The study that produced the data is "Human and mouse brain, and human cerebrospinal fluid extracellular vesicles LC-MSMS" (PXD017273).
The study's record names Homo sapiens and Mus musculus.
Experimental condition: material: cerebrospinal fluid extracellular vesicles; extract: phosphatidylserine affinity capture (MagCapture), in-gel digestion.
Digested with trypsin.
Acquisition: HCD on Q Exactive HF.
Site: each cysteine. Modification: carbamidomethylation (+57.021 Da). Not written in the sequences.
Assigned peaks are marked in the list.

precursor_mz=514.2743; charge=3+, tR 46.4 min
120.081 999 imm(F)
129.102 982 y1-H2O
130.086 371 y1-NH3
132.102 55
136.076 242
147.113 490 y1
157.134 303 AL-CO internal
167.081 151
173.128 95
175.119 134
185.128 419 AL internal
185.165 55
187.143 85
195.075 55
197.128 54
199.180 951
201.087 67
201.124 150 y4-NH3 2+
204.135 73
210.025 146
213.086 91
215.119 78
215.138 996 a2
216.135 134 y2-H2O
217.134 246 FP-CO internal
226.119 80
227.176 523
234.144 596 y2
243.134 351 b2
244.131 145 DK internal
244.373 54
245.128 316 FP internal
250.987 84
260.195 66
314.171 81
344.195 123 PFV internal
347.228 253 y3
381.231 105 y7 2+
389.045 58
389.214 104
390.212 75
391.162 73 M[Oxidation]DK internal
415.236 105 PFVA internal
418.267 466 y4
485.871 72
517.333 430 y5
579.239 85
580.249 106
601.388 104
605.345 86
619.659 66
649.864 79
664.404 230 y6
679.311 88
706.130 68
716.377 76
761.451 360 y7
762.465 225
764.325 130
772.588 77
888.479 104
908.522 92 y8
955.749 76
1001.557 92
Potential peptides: {"LEM[Oxidation]DKFPFVALSK": "firm, 99%"}
Mods: oxidation on M3
Molecular formula: C72H113N15O20S
Theoretical neutral mass: 1539.8007 Da
Intensity explained: 64%
Bonds covered: 9 of 12
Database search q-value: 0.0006
Measured neutral mass: 1539.801 Da
Order not fixed by the main ion series: L1-E2, M3-K5